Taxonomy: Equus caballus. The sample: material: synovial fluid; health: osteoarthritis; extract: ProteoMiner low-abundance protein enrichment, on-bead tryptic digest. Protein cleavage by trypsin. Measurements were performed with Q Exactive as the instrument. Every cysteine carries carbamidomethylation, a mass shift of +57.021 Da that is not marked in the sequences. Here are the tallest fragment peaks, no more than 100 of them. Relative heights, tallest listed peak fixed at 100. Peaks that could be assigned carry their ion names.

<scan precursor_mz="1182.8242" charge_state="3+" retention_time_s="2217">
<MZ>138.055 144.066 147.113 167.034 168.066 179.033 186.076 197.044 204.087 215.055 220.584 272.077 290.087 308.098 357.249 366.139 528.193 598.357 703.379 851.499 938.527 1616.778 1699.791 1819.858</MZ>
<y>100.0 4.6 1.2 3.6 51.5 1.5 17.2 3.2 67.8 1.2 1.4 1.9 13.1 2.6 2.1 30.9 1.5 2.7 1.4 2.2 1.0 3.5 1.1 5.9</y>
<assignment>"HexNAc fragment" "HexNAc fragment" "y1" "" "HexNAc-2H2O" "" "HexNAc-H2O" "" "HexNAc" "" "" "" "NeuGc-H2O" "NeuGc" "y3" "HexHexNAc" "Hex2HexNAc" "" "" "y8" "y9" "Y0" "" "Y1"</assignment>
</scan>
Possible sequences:
#1 N(HexNAc4Hex5NeuGc1)VSSMCSPNSPVPIK 90%
Molecular formula: C140H232N24O77S2
Backbone bonds with an ion: 4 of 14
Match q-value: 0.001
Source protein: Ig mu chain C region (IGHM, A0A3Q2H908)
Position in protein: 336-350
Protein's organism: Equus caballus
Order not shown by the fragments: N1-C6, P8-V12, P13-I14